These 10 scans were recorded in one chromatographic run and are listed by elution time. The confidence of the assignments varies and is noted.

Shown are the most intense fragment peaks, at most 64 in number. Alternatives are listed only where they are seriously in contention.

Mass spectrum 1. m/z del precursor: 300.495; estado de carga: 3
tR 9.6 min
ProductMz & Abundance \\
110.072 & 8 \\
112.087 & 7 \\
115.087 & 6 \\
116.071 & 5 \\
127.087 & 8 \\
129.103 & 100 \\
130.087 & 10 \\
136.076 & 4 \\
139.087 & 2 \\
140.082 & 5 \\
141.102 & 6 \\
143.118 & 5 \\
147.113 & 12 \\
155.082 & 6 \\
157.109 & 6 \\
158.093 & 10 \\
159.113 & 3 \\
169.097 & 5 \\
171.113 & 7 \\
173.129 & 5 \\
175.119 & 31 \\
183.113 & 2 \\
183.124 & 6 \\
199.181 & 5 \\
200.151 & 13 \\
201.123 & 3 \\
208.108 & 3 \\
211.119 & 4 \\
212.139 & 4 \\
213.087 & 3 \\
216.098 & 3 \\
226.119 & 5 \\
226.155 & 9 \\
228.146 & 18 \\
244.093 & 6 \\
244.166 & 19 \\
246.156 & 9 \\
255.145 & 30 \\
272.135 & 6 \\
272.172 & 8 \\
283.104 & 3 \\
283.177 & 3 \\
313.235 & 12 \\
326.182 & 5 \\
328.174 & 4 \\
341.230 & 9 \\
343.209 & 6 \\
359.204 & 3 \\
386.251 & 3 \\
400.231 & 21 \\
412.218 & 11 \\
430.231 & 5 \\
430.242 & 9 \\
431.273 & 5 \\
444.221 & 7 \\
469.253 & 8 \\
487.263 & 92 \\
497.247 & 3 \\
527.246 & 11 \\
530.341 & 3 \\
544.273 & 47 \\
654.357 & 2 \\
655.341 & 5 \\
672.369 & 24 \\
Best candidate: RALDDT(-18.01)AR [0.45] / RALDD(-18.01)TAR [0.30] / RALD(-18.01)DTAR [0.15]
Localization is not certain.
Peaks accounted for under the best match: 175.119 = y1, 228.146 = b2, 200.151 = a2, 313.235 = a3, 158.093 = y1-NH3, 341.230 = b3, 246.156 = y2, 444.221 = y4, 112.087 = immonium R-NH3, 157.109 = y1-H2O, 211.119 = b2-NH3

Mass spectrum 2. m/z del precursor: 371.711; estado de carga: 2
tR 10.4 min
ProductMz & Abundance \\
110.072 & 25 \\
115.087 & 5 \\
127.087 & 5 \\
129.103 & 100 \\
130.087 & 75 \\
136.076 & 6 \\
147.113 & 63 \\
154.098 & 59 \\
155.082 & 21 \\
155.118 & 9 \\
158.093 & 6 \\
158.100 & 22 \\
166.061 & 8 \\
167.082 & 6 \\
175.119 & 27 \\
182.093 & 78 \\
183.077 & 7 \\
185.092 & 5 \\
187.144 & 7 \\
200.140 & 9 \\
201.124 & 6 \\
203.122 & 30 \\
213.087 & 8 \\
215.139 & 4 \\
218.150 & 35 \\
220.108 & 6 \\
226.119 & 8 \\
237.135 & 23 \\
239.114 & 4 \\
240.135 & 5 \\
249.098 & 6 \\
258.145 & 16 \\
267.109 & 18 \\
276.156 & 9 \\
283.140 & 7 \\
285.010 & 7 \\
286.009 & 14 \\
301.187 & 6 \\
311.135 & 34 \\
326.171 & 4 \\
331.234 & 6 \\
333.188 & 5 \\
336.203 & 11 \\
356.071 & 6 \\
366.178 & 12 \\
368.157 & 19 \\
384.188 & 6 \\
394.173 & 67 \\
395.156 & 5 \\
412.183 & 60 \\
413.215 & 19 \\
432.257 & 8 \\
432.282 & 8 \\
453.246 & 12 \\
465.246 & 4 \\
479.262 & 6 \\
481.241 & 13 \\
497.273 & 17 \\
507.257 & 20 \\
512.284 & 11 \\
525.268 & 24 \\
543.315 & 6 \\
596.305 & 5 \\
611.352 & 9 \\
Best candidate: QAE(-18.01)TLAK [0.80] / QAET(-18.01)LAK [0.10]
Localization is not certain.
Peaks accounted for under the best match: 129.103 = y1-H2O, 182.093 = b2-H2O, 130.087 = y1-NH3, 394.173 = b4-H2O, 147.113 = y1, 412.183 = b4, 218.150 = y2, 311.135 = b3, 525.268 = b5, 507.257 = b5-H2O, 497.273 = a5, 200.140 = y2-H2O, 432.282 = y4, 213.087 = internal-E(-18.01)T, 187.144 = internal-TL-CO, 283.140 = a3, 183.077 = b2-NH3, 384.188 = a4, 331.234 = y3, 543.315 = y5, 201.124 = y2-NH3, 596.305 = b6, 395.156 = b4-NH3, 185.092 = internal-E(-18.01)T-CO, 215.139 = internal-TL, 326.171 = internal-E(-18.01)TL

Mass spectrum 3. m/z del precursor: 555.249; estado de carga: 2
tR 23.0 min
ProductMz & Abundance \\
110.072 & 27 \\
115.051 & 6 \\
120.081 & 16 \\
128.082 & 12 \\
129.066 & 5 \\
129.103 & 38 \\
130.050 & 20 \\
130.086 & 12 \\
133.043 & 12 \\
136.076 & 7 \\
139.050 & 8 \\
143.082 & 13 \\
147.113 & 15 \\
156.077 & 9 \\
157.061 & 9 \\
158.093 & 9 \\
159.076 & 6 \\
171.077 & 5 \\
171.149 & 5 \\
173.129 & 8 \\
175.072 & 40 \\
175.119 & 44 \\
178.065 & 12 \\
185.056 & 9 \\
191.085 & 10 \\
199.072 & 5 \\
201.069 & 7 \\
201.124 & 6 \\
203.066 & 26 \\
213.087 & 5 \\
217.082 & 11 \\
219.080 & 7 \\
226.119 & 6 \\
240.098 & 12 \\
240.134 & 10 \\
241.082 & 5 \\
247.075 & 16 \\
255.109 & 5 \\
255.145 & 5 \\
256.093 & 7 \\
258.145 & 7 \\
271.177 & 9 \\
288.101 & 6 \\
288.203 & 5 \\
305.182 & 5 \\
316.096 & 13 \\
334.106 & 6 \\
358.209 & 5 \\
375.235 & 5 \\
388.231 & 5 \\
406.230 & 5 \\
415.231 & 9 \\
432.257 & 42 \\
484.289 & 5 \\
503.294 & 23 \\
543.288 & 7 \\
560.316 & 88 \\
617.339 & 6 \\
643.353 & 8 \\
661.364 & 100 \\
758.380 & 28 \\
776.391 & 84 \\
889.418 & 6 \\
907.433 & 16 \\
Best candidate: DSMDTGAGSIR [0.99]
Calculated monoisotopic mass: 1108.4819 Da | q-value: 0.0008 | Specificity: one end was not made by the enzyme | Order not fixed by the main ion series: D1-S2
Peaks accounted for: 661.364 = y7, 560.316 = y6, 776.391 = y8, 175.119 = y1, 432.257 = y4, 175.072 = a2, 758.380 = y8-H2O, 203.066 = b2, 503.294 = y5, 907.433 = y9, 247.075 = internal-MD, 316.096 = b3-H2O, 217.082 = internal-DT, 191.085 = internal-SM-CO, 240.134 = internal-GSI-H2O, 271.177 = y2-NH3, 185.056 = b2-H2O, 158.093 = y1-NH3, 415.231 = y4-NH3, 173.129 = internal-SI-CO, 643.353 = y7-H2O, 543.288 = y6-NH3, 219.080 = internal-SM, 201.069 = internal-SM-H2O, 258.145 = internal-GSI, 889.418 = y9-H2O, 201.124 = internal-SI, 334.106 = b3, 159.076 = internal-TG, 199.072 = internal-DT-H2O, 129.066 = internal-GA, 375.235 = y3, 288.203 = y2, 358.209 = y3-NH3

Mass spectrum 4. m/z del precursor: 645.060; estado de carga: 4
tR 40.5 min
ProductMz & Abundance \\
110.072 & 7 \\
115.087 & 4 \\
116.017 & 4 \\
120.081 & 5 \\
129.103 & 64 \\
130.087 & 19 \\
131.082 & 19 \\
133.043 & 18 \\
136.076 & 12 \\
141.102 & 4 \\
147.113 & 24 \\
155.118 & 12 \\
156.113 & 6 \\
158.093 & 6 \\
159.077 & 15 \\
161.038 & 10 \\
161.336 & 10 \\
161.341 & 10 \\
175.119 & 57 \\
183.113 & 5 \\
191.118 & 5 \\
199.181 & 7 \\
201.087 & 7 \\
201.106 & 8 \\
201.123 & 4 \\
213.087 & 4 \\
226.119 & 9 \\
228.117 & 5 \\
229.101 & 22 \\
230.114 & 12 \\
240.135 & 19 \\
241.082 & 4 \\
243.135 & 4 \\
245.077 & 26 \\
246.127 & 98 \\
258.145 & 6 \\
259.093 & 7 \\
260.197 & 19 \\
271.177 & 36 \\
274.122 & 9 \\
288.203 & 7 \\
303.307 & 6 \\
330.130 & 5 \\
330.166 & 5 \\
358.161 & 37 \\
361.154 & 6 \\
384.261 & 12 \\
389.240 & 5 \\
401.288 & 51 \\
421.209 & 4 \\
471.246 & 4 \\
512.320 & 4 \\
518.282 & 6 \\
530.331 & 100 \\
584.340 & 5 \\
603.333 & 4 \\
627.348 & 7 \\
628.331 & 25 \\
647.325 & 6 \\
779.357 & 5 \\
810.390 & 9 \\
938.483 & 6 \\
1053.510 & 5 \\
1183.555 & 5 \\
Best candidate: (+57.02)-SLIASEEEYSTKEDKYEEEIK [0.30] / something else [0.70]
Peaks accounted for: 129.103 = y1-H2O, 147.113 = y1, 130.087 = y1-NH3, 240.135 = b2-H2O, 260.197 = y2, 136.076 = immonium Y, 810.390 = y6, 518.282 = y4, 647.325 = y5, 258.145 = b2, 938.483 = y7, 389.240 = y3, 1053.510 = y8

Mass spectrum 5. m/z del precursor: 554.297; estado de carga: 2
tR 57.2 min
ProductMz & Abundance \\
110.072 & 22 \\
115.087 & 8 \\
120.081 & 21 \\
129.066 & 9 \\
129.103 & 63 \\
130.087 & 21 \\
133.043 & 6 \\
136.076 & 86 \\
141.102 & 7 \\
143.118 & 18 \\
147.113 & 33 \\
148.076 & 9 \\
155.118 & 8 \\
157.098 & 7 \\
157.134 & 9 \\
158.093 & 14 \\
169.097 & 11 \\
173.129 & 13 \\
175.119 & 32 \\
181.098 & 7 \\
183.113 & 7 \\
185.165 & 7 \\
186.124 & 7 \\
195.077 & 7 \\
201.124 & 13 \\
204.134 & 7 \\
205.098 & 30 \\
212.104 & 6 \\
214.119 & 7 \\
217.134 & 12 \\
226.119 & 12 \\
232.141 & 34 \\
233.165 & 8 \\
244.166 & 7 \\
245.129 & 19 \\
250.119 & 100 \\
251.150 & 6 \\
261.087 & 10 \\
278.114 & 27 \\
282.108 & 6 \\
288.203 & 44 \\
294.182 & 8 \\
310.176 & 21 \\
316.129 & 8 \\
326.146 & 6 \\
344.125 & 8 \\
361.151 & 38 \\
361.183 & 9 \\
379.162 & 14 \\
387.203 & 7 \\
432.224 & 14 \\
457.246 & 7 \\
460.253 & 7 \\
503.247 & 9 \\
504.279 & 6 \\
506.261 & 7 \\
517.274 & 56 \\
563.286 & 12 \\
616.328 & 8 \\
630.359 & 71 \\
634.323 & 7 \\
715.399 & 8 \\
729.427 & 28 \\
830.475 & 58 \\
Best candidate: (+57.02)-GYTVLGVEGR [0.70] / something else [0.30]
Peaks accounted for: 250.119 = a2, 136.076 = immonium Y, 630.359 = y6, 129.103 = internal-GV-CO, 830.475 = y8, 517.274 = y5, 361.151 = b3-H2O, 232.141 = y2, 175.119 = y1, 729.427 = y7, 278.114 = b2, 158.093 = y1-NH3, 379.162 = b3, 201.124 = internal-TV, 173.129 = internal-TV-CO, 361.183 = y3, 157.098 = internal-GV, 183.113 = internal-TV-H2O, 460.253 = y4

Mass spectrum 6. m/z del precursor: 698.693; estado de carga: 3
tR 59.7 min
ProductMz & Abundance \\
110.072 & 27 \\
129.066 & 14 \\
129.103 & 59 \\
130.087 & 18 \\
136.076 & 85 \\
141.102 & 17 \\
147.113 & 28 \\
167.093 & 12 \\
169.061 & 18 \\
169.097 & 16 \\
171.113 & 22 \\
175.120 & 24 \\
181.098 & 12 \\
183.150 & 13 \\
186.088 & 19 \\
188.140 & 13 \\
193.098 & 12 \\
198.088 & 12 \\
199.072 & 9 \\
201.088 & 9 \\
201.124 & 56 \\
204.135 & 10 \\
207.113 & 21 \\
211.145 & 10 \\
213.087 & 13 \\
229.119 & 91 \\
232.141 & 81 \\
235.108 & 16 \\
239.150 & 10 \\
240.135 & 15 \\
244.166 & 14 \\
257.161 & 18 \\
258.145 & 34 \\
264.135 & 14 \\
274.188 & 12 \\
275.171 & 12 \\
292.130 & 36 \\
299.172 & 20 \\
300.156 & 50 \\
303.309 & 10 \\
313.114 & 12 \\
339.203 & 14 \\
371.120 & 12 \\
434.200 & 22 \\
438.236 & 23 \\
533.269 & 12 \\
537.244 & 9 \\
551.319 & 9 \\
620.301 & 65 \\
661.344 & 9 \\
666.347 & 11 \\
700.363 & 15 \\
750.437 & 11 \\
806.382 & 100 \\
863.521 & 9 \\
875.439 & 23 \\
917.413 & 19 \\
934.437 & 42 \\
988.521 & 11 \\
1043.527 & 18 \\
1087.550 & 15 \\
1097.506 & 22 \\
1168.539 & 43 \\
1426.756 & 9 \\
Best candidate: LGQSDPAPLQH(+57.02)QVDIYQK [0.35] / something else [0.65]
Peaks accounted for: 136.076 = immonium Y, 129.103 = y1-H2O, 258.145 = y2-NH3, 147.113 = y1, 110.072 = immonium H, 438.236 = y3, 171.113 = b2, 299.172 = b3, 130.087 = y1-NH3, 257.161 = y2-H2O, 1087.550 = y8, 339.203 = internal-PLQ, 275.171 = y2, 666.347 = y5, 537.244 = internal-H(+57.02)QVD, 551.319 = y4, 661.344 = internal-PLQH(+57.02)Q

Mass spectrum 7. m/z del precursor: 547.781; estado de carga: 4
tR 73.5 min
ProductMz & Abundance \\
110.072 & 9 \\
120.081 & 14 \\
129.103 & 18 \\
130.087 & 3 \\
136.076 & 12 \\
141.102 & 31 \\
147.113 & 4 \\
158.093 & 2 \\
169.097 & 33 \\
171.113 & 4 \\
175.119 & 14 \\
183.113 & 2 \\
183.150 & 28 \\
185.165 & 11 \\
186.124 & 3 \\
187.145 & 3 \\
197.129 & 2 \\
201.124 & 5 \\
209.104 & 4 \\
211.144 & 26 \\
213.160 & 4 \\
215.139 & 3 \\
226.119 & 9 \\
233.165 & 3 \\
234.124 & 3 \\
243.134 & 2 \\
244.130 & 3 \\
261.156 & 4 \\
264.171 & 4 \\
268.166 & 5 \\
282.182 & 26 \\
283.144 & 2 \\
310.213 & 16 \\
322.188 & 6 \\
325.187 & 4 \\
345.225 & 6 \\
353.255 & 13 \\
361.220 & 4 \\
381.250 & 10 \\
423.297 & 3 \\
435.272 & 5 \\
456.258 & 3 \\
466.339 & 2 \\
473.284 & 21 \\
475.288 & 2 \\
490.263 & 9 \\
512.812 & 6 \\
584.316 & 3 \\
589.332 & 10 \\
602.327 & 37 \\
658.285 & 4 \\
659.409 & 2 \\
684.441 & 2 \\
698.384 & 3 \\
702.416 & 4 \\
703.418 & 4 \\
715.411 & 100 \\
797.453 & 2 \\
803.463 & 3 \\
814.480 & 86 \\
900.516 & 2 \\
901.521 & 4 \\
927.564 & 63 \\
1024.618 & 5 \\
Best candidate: (+57.02)-KVC(+57.02)IDSEHSSDTLLATLNK [0.25] / K(+57.02)VC(+57.02)IDSEHSSDTLLATLNK [0.10] / something else [0.65]
Localization is not certain.
Peaks accounted for under the best match: 129.103 = y1-H2O, 110.072 = immonium H, 268.166 = b2-NH3, 261.156 = y2, 658.285 = b11++, 147.113 = y1, 244.130 = y2-NH3, 186.124 = b1, 130.087 = y1-NH3, 659.409 = y6, 475.288 = y4

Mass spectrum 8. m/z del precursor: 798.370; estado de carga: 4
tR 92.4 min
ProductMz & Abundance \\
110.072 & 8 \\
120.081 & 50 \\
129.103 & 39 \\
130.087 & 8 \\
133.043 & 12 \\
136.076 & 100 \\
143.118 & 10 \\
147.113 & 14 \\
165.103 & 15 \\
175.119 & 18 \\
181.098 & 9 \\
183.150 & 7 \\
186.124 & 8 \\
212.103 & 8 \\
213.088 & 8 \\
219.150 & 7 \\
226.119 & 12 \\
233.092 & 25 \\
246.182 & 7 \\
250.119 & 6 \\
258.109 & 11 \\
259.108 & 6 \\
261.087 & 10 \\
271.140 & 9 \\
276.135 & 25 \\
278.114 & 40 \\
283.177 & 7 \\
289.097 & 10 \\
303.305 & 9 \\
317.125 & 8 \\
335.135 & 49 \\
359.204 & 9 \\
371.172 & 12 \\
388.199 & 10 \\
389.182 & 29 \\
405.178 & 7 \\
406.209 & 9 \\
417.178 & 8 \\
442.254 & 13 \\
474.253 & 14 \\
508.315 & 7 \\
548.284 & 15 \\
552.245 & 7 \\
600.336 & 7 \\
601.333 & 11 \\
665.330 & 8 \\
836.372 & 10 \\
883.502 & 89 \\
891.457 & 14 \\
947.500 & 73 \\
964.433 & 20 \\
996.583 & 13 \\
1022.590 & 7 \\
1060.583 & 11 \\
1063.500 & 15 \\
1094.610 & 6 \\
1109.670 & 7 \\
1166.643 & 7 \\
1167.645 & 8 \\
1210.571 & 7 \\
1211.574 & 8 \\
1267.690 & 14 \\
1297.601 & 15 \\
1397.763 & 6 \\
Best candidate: YNGVFQEC(+57.02)C(+57.02)QAEDKGAC(+57.02)LLPK(+57.02)IETM(+15.99)R [0.40] / something else [0.60]
Peaks accounted for: 136.076 = immonium Y, 883.502 = y7-CH4SO, 947.500 = y7, 120.081 = immonium F, 335.135 = b3, 278.114 = b2, 175.119 = y1, 474.253 = y7++, 442.254 = y7-CH4SO++, 996.583 = y8-CH4SO, 133.043 = immonium C(cam), 601.333 = y5-CH4SO, 1060.583 = y8, 261.087 = b2-NH3, 289.097 = internal-GAC(+57.02), 271.140 = internal-NGV, 359.204 = y3-CH4SO, 317.125 = b3-H2O, 417.178 = b4-NH3, 212.103 = y3++, 665.330 = y5, 552.245 = y4, 1109.670 = y9-CH4SO, 405.178 = internal-FQE, 250.119 = a2, 1397.763 = y12-CH4SO

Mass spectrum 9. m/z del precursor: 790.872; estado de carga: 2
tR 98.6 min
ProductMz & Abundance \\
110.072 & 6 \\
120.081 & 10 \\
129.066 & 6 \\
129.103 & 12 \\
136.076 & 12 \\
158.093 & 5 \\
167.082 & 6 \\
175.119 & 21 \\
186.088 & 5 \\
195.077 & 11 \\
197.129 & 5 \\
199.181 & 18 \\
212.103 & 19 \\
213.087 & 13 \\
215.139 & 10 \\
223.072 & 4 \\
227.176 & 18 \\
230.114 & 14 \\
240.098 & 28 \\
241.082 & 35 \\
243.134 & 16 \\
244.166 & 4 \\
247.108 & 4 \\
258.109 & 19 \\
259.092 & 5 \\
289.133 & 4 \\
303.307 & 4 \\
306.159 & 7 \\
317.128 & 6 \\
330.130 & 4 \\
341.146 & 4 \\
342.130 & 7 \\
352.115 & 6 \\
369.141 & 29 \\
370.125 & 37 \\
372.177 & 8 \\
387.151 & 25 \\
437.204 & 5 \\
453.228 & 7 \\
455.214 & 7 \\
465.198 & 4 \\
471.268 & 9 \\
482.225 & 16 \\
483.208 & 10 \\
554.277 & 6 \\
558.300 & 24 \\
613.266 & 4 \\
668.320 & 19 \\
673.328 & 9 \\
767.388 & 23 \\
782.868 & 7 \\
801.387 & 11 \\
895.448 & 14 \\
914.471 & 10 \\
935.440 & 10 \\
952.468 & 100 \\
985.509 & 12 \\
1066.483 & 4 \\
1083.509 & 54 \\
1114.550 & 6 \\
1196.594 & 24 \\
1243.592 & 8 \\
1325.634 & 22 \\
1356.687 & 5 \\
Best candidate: unidentified

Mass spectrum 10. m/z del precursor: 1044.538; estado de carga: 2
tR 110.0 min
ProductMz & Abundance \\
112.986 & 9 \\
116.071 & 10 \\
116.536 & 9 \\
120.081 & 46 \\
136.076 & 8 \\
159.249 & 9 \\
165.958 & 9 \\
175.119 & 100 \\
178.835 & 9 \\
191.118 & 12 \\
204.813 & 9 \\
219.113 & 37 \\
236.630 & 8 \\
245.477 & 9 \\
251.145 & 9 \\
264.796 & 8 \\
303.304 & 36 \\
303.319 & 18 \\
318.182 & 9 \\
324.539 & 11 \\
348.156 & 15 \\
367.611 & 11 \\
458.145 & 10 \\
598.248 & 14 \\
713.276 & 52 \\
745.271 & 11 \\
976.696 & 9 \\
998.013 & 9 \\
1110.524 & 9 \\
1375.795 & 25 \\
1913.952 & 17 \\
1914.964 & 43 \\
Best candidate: FAEVEDVVNSILFLLSDR + a sodium ion in place of a proton (+21.982 Da) (site open) [0.40] / something else [0.60]
Peaks accounted for: 175.119 = y1, 713.276 = b6, 120.081 = immonium F, 219.113 = b2, 1375.795 = y12, 1913.952 = b17, 348.156 = b3, 598.248 = b5, 191.118 = a2

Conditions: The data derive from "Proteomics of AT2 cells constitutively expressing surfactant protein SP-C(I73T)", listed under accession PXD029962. This sample is of Mus musculus origin. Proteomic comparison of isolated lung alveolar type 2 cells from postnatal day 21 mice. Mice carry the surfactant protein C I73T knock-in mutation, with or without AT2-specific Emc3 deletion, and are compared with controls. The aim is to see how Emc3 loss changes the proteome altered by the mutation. Conditions of this sample: strain: C57BL/6J; material: isolated lung alveolar type 2 cells; genotype: Sftpc I73T knock-in with Emc3 deletion in AT2 cells (I73T/CreERT;Emc3 flox/flox). Protein digestion was performed with trypsin. The measurements used Q Exactive HF as the mass spectrometer and HCD for fragmentation.